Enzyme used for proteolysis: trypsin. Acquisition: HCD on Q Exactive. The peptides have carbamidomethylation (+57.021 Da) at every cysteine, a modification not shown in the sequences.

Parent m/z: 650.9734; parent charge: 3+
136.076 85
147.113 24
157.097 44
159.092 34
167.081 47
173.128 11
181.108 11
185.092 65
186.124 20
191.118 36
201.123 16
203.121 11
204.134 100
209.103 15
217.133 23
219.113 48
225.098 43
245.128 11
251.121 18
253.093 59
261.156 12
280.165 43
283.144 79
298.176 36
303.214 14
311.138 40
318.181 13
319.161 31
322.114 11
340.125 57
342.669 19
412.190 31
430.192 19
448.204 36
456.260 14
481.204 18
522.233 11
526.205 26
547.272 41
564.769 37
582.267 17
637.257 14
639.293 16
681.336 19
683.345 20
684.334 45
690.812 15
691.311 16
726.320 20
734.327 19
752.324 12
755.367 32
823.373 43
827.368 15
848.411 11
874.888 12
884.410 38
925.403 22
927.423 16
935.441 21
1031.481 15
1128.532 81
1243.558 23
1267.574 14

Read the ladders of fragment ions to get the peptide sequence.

The uncharged mass of the precursor at m/z 650.9734 (3+) is 1949.898 Da.

The y-ion series, read from the C-terminus, with a start of 19.018 (water plus a proton):
y1 147.113: +128.095 = K
y2 204.134: +57.021 = G
y3 319.161: +115.027 = D
y4 448.204: +129.043 = E
y5 547.272: +99.068 = V
y6 684.334: +137.062 = H
y7 755.367: +71.033 = A
y8 884.410: +129.043 = E
y9 1031.481: +147.071 = F
y10 1128.532: +97.051 = P
y11 1243.558: +115.026 = D
The whole peptide (MH+) lies 707.35 above the last y ion, matching a gap, left open

Here is the b series, read from the N-terminus and starting from a proton (1.007):
b2 185.092: +184.085 = a gap that may be P + S (this step gives no order)
b3 298.176: +113.084 = L/I
b ion 823.373: +525.197 = a gap, left open
b ion 1267.574: +444.201 = a gap, left open

From b 298.176, y 1243.558 and the neutral mass: 410.18 = a gap, left open

Combined: <184.085>L<410.18>DPFEAHVEDGK. These steps give only the mass of each gap. Read L as L or I.

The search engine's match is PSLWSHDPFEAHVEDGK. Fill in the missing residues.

PS weighs 184.085, for the gap of 184.085.
WSH weighs 410.170, for the gap of 410.18.
Whole peptide: calculated 1949.891 Da, measured 1949.898.

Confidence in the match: 99%
Annotation: 204.134 = y2, 1128.532 = y10, 185.092 = b2, 253.093 = HD internal, 340.125 = SHD internal, 167.081 = b2-H2O, 684.334 = y6, 157.097 = a2, 823.373 = b7, 280.165 = b3-H2O, 225.098 = SH internal, 547.272 = y5, 884.410 = y8, 564.769 = y10^2, 298.176 = b3, 448.204 = y4, 159.092 = Imm-W, 755.367 = y7, 319.161 = y3, 412.190 = b7^2, 526.205 = WSHD internal, 147.113 = y1, 217.133 = PF-CO internal, 1243.558 = y11, 186.124 = y2-H2O, 342.669 = y6^2, 681.336 = PFEAHV internal, 734.327 = y13^2, 430.192 = y4-H2O, 481.204 = HVED internal, 582.267 = PFEAH internal, 927.423 = y16^2, 691.311 = y12^2 isotope, 201.123 = SL internal, 209.103 = AH internal, 690.812 = y12^2, 827.368 = y14^2, 1031.481 = y9, 1267.574 = b11, 322.114 = SHD-H2O internal, 181.108 = AH-CO internal, 245.128 = PF internal, 173.128 = SL-CO internal